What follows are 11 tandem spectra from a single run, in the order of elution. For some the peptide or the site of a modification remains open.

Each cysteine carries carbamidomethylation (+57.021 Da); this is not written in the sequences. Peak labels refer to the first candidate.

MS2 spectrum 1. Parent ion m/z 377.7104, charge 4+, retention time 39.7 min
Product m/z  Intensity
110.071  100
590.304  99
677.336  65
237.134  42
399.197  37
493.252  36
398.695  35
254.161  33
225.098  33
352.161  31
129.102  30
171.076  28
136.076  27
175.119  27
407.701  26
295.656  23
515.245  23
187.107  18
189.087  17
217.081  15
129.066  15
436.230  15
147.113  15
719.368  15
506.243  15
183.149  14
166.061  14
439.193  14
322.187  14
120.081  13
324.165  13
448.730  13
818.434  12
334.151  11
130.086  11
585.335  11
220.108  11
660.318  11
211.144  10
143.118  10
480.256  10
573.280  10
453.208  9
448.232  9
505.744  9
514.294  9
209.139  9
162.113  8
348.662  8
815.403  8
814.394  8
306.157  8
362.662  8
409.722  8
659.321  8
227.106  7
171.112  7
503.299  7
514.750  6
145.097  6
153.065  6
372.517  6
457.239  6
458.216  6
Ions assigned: 175.119 y1, 719.368 y6, 818.434 y7, 409.722 y7^2+, 254.161 b2, 480.256 b4, 237.134 b2-NH3
Ranking:
1. RPPEPLVTDKEAR - 90%
Monoisotopic mass: 1506.8154 Da
Species: Mus musculus
Further peaks fit a co-eluting peptide: TDVHSPGNFR, charge 3, m/z 377.18; its peaks: 217.081 b2, 322.187 y2, 436.230 y3, 453.208 b4, 493.252 y4, 590.304 y5, 677.336 y6, 814.394 y7

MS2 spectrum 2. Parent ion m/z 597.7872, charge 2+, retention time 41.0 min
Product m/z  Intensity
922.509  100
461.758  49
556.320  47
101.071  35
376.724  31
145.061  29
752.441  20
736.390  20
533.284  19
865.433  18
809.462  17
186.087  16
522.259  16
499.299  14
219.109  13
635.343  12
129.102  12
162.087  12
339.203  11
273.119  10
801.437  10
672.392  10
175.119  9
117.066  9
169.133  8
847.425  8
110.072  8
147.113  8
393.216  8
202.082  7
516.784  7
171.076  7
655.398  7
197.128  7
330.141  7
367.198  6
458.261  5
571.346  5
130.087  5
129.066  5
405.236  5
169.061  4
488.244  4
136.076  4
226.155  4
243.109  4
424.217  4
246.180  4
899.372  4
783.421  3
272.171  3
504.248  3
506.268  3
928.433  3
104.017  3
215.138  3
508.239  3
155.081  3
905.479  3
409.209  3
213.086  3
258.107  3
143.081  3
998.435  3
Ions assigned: 147.113 y1, 246.180 y2, 393.216 y3, 522.259 y4, 635.343 y5, 736.390 y6, 865.433 y7, 145.061 b2, 202.082 b3, 330.141 b4, 129.102 y1-H2O, 130.087 y1-NH3, 458.261 y4-CH4SO, 504.248 y4-H2O, 571.346 y5-CH4SO, 672.392 y6-CH4SO, 801.437 y7-CH4SO, 847.425 y7-H2O, 424.217 y7-H2O^2+, 488.244 y8-H2O^2+, 117.066 a2, 243.109 int. GGQ, 101.071 imm Q
Ranking:
1. SGGQETIEM[Oxidation]VK - 99%
Monoisotopic mass: 1193.5598 Da
Species: Mus musculus

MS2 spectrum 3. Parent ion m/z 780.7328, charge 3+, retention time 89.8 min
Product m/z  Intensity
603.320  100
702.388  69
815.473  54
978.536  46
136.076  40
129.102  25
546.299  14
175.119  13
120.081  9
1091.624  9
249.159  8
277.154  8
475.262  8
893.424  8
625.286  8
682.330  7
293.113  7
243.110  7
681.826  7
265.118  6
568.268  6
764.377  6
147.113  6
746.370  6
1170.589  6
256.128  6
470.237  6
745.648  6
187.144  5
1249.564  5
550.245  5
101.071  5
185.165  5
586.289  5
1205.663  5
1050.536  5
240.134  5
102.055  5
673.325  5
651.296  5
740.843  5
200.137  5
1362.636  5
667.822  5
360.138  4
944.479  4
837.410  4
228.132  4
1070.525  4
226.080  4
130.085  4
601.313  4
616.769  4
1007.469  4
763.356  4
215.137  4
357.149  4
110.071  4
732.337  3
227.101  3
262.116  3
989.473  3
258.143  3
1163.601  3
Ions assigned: 175.119 y1, 475.262 y4, 546.299 y5, 603.320 y6, 702.388 y7, 815.473 y8, 978.536 y9, 1091.624 y10, 1205.663 y11, 293.113 b2, 550.245 b4, 651.296 b5, 764.377 b6, 893.424 b7, 1007.469 b8, 568.268 b9^2+, 1249.564 b10, 625.286 b10^2+, 1362.636 b11, 681.826 b11^2+, 763.356 b12^2+, 586.289 y6-NH3, 746.370 b6-H2O, 616.769 b10-NH3^2+, 673.325 b11-NH3^2+, 265.118 a2, 1170.589 parent^2+, 187.144 int. TL-CO, 200.137 int. NL-CO, 215.137 int. TL, 228.132 int. NL, 240.134 int. EK-H2O, 243.110 int. NQ, 249.159 int. LY-CO, 258.143 int. EK, 277.154 int. LY, 357.149 int. NQN, 470.237 int. NQNL, 101.071 imm Q, 102.055 imm E, 136.076 imm Y, 682.330 b11^2+ iso1
Ranking:
1. YEKETLENQNLYLVGASNVR - 99%
Monoisotopic mass: 2339.1757 Da
Species: Mus musculus

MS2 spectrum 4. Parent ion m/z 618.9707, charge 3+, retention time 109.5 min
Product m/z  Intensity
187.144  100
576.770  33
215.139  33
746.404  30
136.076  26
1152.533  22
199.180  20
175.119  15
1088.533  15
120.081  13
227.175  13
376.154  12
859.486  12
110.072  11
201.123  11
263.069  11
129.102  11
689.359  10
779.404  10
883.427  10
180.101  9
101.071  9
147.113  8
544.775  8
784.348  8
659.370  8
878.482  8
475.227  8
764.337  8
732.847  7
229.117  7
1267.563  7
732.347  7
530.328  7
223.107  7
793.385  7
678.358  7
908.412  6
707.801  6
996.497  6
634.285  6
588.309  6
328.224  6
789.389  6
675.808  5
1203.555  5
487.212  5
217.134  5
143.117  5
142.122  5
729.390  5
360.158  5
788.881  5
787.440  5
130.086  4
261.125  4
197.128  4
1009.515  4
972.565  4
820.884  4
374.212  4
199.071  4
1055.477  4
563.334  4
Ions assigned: 175.119 y1, 563.334 y4, 678.358 y5, 793.385 y6, 908.412 y7, 1055.477 y8, 1152.533 y9, 576.770 y9^2+, 1267.563 y10, 634.285 y10^2+, 707.801 y11^2+, 764.337 y12^2+, 820.884 y13^2+, 215.139 b2, 328.224 b3, 729.390 y6-CH4SO, 1088.533 y9-CH4SO, 544.775 y9-CH4SO^2+, 1203.555 y10-CH4SO, 732.347 y12-CH4SO^2+, 788.881 y13-CH4SO^2+, 197.128 b2-H2O, 187.144 a2, 199.180 int. II-CO, 201.123 int. DL-CO, 227.175 int. II, 229.117 int. DL, 261.125 int. LM[Oxidation], 263.069 int. M[Oxidation]D, 360.158 int. DPF, 374.212 int. ILM[Oxidation], 376.154 int. LM[Oxidation]D, 120.081 imm F, 732.847 y12-CH4SO^2+ iso1, 789.389 y13-CH4SO^2+ iso1
Ranking:
1. TIILM[Oxidation]DPFDDDLM[Oxidation]KR - 99%
Monoisotopic mass: 1853.8903 Da
Species: Mus musculus

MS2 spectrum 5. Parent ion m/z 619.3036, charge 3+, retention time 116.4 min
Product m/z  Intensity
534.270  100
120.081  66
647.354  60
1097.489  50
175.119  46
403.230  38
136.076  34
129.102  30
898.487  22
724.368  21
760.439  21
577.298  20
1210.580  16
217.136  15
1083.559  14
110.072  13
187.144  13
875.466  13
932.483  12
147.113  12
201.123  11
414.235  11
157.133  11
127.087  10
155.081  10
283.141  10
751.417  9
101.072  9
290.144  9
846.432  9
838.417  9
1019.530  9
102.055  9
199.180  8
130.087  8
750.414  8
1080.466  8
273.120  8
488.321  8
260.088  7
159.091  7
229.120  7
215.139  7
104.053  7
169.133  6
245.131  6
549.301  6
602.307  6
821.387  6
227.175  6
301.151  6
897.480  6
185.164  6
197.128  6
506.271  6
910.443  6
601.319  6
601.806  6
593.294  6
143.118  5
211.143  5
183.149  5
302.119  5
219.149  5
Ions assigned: 147.113 y1, 593.294 y5, 910.443 y8, 129.102 y1-H2O, 130.087 y1-NH3, 157.133 a2, 101.072 imm Q, 102.055 imm E, 104.053 imm M, 120.081 imm F
Ranking:
1. ALQSVDNAFGM[Oxidation]LM[Oxidation]EGLK - 60%

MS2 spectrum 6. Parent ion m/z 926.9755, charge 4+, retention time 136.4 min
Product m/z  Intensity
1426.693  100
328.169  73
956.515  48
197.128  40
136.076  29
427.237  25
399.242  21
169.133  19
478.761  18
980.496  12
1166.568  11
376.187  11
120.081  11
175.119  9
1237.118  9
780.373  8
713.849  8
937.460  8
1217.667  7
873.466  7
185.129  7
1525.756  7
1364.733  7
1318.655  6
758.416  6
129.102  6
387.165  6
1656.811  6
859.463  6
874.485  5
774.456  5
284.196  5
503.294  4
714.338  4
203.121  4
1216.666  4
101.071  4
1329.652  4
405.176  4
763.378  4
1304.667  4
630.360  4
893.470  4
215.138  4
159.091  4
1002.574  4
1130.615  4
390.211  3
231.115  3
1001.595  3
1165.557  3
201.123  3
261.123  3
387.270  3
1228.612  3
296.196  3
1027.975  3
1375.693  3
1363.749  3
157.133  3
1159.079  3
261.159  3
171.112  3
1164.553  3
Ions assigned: 175.119 y1, 387.270 y3, 630.360 y5, 758.416 y6, 859.463 y7, 956.515 y8, 478.761 y8^2+, 1130.615 y20^2+, 405.176 b3, 1159.079 b20^2+, 1237.118 b22^2+, 1318.655 b23^2+, 387.165 b3-H2O, 714.338 b12-H2O^2+, 1228.612 b22-NH3^2+, 101.071 imm Q, 120.081 imm F, 136.076 imm Y
Ranking:
1. EFQLSDSAKYYLTDVDRIATVGYLPTQQDVLR - 90%
Monoisotopic mass: 3703.8734 Da
Species: Mus musculus

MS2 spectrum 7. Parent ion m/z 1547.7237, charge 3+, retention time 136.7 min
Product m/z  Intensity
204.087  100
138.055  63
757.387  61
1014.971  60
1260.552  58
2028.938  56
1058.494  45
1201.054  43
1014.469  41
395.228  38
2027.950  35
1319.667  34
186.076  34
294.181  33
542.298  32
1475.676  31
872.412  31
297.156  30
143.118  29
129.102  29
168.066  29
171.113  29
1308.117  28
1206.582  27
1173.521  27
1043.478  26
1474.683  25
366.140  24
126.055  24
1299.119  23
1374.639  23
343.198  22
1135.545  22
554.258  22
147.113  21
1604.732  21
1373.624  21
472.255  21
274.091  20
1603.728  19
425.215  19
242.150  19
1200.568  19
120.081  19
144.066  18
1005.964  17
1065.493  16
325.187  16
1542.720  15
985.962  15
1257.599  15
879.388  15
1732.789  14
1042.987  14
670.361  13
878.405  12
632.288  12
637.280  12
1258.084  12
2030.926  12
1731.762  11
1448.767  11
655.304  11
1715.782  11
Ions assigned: 147.113 y1, 294.181 y2, 395.228 y3, 542.298 y4, 670.361 y5, 757.387 y6, 872.412 y7, 1058.494 y8, 1173.521 y9, 1260.552 y10, 1373.624 y11, 1474.683 y12, 1603.728 y13, 2027.950 y17, 1014.469 y17^2+, 1475.676 y25^2+, 171.113 b2, 242.150 b3, 343.198 b4, 878.405 b8, 1135.545 b10, 1206.582 b11, 1319.667 b12, 1042.987 b18^2+, 129.102 y1-H2O, 1005.964 y17-NH3^2+, 325.187 b4-H2O, 472.255 b5-H2O, 632.288 b6-H2O, 143.118 a2, 297.156 int. PAQ, 425.215 int. PAQQ, 554.258 int. PAQQE, 655.304 int. PAQQET, 120.081 imm F, 1014.971 y17^2+ iso1, 1374.639 y11 iso1, 1604.732 y13 iso1, 2028.938 y17 iso1
Ranking:
1. GLATFCLDKEALKDEYDDLSDLTPAQQETLSDWDSQFTFK - 99%
Monoisotopic mass: 4640.1429 Da
Species: Mus musculus

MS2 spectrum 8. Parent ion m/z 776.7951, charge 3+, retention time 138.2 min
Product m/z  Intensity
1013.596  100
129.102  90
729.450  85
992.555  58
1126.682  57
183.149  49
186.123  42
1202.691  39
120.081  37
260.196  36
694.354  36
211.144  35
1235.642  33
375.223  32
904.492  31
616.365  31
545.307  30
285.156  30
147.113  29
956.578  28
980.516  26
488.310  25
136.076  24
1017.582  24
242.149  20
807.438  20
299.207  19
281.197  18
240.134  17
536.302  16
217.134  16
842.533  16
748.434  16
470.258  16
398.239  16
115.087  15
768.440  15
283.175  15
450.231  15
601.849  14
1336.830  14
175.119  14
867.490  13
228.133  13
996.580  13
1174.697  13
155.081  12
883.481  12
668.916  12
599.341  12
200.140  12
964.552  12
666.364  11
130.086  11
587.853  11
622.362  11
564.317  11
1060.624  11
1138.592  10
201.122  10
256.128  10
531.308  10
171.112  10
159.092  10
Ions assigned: 147.113 y1, 260.196 y2, 375.223 y3, 488.310 y4, 616.365 y5, 729.450 y6, 842.533 y7, 956.578 y8, 1013.596 y9, 1126.682 y10, 668.916 y12^2+, 186.123 b2, 299.207 b3, 748.434 b8, 992.555 b10, 545.307 b11^2+, 1202.691 b12, 601.849 b12^2+, 129.102 y1-H2O, 130.086 y1-NH3, 599.341 y5-NH3, 996.580 y9-NH3, 281.197 b3-H2O, 536.302 b11-H2O^2+, 1174.697 a12, 155.081 int. PG, 171.112 int. IG, 183.149 int. LP-CO, 200.140 int. NI-CO, 211.144 int. LP, 228.133 int. NI, 242.149 int. LQ, 256.128 int. GPT, 285.156 int. IGN, 398.239 int. IIGN, 450.231 int. PPGPT, 470.258 int. LQID, 120.081 imm F
Ranking:
1. GKLPPGPTPFPIIGNILQIDIK - 99%
Monoisotopic mass: 2327.3617 Da
Species: Mus musculus
Further peaks fit a co-eluting peptide: GTVLLADNVIVPGTPDFLAYVR, charge 3, m/z 777.43; its peaks: 175.119 y1, 768.440 y6, 883.481 b9, 980.516 y8, 1138.592 y10, 1235.642 y11

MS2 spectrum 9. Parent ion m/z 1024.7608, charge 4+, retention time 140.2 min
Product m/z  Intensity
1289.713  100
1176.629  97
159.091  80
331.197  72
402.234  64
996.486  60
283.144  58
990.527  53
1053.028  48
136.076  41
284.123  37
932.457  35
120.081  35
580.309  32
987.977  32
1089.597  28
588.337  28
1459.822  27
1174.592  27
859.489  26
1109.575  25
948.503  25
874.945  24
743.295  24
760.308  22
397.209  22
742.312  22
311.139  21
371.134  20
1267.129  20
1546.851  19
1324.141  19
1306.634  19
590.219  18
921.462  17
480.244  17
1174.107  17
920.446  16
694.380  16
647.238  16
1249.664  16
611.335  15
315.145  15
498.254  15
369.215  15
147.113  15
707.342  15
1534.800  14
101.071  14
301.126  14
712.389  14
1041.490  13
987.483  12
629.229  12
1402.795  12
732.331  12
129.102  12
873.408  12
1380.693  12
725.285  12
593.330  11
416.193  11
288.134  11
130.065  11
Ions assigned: 147.113 y1, 580.309 y5, 920.446 y9, 1306.634 y12, 874.945 y16^2+, 932.457 y17^2+, 996.486 y18^2+, 1053.028 y19^2+, 1109.575 y20^2+, 1174.107 y21^2+, 1267.129 y23^2+, 1324.141 y24^2+, 1380.693 y25^2+, 311.139 b2, 707.342 b6, 921.462 b8, 129.102 y1-H2O, 987.483 y18-H2O^2+, 987.977 y18-NH3^2+, 283.144 a2, 284.123 int. PAD, 397.209 int. PADI, 416.193 int. TWQ, 498.254 int. PADIT, 101.071 imm Q, 120.081 imm F, 136.076 imm Y, 159.091 imm W
Ranking:
1. FYPADITLTWQLNGEELIQDTELVETRPAGDGTFQK - 90%
Monoisotopic mass: 4095.0113 Da
Species: Mus musculus

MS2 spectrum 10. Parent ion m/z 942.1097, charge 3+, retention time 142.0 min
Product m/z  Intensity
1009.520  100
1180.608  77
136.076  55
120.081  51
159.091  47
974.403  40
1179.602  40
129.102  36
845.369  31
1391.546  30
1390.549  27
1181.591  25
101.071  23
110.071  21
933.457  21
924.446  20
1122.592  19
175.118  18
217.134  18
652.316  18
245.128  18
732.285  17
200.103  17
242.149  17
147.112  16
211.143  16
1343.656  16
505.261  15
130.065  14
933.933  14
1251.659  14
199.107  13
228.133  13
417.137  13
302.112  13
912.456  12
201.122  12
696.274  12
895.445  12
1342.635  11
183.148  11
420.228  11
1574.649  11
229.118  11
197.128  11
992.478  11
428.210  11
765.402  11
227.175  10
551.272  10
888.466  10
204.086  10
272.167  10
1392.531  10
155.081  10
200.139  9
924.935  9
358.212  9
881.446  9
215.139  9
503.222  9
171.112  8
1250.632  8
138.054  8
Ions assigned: 147.112 y1, 420.228 y3, 551.272 y4, 652.316 y5, 765.402 y6, 912.456 y7, 1009.520 y8, 505.261 y8^2+, 1122.592 y9, 732.285 b6, 845.369 b7, 974.403 b8, 1390.549 b11, 1574.649 b13, 129.102 y1-H2O, 895.445 y7-NH3, 992.478 y8-NH3, 358.212 int. LPF, 417.137 int. WDD, 428.210 int. DLAQ, 101.071 imm Q, 120.081 imm F, 159.091 imm W, 1391.546 b11 iso1
Ranking:
1. DRDSEEIEWDDLAQLPFLTMCIK - 99%
Monoisotopic mass: 2823.3095 Da
Species: Mus musculus

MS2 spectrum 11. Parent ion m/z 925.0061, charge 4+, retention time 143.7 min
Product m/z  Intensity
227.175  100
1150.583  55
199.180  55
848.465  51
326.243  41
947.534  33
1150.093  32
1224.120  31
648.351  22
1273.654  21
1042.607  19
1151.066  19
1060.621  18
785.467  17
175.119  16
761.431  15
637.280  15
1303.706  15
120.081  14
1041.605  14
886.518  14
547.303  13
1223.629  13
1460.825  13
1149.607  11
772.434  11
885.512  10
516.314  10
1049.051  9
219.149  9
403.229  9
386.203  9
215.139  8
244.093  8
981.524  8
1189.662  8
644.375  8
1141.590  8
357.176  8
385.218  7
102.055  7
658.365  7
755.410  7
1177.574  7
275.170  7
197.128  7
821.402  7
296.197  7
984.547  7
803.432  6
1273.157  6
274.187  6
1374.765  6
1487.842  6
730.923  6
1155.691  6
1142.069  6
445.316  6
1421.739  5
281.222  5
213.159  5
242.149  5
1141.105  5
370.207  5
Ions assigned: 175.119 y1, 274.187 y2, 547.303 y4, 648.351 y5, 761.431 y6, 848.465 y7, 947.534 y8, 1060.621 y9, 1189.662 y10, 1303.706 y11, 1487.842 y13, 215.139 b2, 1460.825 b13, 730.923 b13^2+, 1049.051 b19^2+, 1141.105 b21^2+, 1042.607 y9-H2O, 197.128 b2-H2O, 296.197 b3-H2O, 658.365 b6-H2O, 755.410 b7-H2O, 357.176 int. LNE, 637.280 int. PPPSEE, 102.055 imm E, 120.081 imm F
Ranking:
1. ITVNTFPPQVHLLPPPSEELALNELVSLTCLVR - 99%
Monoisotopic mass: 3695.9961 Da

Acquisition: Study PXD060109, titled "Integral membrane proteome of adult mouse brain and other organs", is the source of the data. The sample was taken from Mus musculus. Conditions of this sample: genotype: wild type; material: intestine; extract: integral membrane fraction (carbonate-extracted); time: adult. The digest was prepared with trypsin.